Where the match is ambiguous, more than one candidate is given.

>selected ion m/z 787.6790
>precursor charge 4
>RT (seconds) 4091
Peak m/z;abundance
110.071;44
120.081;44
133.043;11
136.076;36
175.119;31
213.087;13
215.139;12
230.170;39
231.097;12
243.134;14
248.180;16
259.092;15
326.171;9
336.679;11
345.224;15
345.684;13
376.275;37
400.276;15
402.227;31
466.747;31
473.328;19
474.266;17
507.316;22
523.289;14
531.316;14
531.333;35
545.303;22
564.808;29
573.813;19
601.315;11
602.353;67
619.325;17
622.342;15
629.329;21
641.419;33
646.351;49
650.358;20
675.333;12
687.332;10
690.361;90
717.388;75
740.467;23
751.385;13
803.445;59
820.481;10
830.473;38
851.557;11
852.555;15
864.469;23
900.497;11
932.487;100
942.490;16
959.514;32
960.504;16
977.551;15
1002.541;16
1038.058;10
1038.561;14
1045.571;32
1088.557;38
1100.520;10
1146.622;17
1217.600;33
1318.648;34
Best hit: [TMT6plex]-TTVPC[Carbamidomethyl]ATIAGFC[Carbamidomethyl]C[Carbamidomethyl]PLVVTMRPIPK[TMT6plex] [0.90]
Modified residues: a TMT 6/10/11-plex tag on the N-terminus, carbamidomethylation on C5, carbamidomethylation on C12, carbamidomethylation on C13 and a TMT 6/10/11-plex tag on K24
Elemental formula: C134[13C]8H237N33[15N]2O36S4
Calculated monoisotopic mass: 3146.6882 Da
Error: -0.4 ppm
Share of listed intensity explained: 18%
Bond coverage: 9 of 23
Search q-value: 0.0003
Species: Mus musculus
Order not shown by the fragments: T1-V3, P4-T7, G10-F11, P14-I22
Identified fragments:
* 120.081 = F immonium
* 133.043 = C(cam) immonium
* 230.170 = tag ion
* 376.275 = y1
* 473.328 = y2
* 531.333 = b3
* 740.467 = y11^2
* 820.481 = y12^2
* 900.497 = y13^2
* 942.490 = b7-18
* 960.504 = b7
* 1002.541 = y15^2
* 1038.058 = y16^2
* 1038.561 = y16^2+i
Apparently also in the isolation window: [TMT6plex]-GSASSALELTEEELATAEAVR, 3+, precursor 788.41. Ions: y1 175.119, y3 345.224, y4 474.266, y5 545.303, b5 619.325, y6 646.351, b6 690.361, y7 717.388, b7 803.445, y8 830.473, b8 932.487, y9 959.514, b9 1045.571, y10 1088.557, b10 1146.622, y11 1217.600, y12 1318.648

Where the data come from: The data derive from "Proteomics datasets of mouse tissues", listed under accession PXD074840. Sample from Mus musculus. Experimental condition: strain: C57BL/6N; sex: male and female mixed in TMT set. enzyme=trypsin. The peptide ions were fragmented by HCD; the mass spectrometer was Orbitrap Exploris 240.